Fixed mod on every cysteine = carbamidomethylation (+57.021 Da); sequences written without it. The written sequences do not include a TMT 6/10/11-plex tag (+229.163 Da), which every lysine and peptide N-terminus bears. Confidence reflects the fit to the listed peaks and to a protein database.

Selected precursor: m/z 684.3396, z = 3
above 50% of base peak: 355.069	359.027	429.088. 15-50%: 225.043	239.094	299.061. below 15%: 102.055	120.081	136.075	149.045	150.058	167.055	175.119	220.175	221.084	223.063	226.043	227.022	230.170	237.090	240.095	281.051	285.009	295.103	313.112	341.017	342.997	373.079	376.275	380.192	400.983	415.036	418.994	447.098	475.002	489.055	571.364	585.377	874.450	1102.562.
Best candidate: ISWEEVEPPNAYVASM, 65%
Fragment matches: [(150.058, "y1"), (237.090, "y2"), (874.450, "b5"), (1102.562, "b7"), (102.055, "imm(E)"), (136.075, "imm(Y)"), (230.170, "whole tag")]

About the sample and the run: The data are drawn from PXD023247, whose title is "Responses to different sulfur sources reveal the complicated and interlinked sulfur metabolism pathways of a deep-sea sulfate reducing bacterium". The sample originates from Oceanidesulfovibrio marinus. Experimental condition: run type: fraction series; strain: CS1; material: cells. Digested with trypsin. MS instrument: Q Exactive Plus | fragmentation: HCD.